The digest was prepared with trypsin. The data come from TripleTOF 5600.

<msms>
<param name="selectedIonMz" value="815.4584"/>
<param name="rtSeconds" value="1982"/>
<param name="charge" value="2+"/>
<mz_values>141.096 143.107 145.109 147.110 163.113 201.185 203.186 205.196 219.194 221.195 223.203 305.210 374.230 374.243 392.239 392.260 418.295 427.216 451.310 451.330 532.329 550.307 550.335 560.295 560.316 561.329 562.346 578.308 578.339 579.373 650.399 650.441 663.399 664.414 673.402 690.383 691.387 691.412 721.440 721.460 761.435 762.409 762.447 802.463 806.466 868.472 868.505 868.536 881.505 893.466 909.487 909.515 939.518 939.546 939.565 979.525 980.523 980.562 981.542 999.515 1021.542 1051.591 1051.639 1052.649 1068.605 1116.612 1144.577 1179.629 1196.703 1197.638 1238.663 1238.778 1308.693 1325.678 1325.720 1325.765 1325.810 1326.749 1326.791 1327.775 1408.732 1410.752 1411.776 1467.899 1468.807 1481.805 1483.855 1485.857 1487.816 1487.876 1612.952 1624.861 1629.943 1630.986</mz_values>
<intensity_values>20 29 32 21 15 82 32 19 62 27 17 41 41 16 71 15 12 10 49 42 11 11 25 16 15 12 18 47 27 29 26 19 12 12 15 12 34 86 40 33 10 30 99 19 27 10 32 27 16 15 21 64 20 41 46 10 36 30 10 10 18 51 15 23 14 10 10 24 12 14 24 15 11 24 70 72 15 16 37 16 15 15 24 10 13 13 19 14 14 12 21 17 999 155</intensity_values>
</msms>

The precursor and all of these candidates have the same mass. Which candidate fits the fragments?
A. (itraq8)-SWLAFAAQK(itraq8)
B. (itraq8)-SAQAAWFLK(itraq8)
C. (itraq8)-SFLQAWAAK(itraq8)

Choice A ((itraq8)-SWLAFAAQK(itraq8)). How many b and y ions match? 13 for A, 3 for B and 3 for C.

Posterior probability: 0.99
Peak assignments: 392.239 b1 | 451.310 y1 | 550.335 a2 | 560.316 b2-18 | 562.346 y2-17 | 579.373 y2 | 673.402 b3-18 | 691.412 b3 | 721.460 y4 | 762.447 b4 | 806.466 precursor-18^2+ | 868.505 y5 | 909.515 b5 | 939.565 y6 | 980.562 b6 | 1051.591 b7 | 1052.649 y7 | 1179.629 b8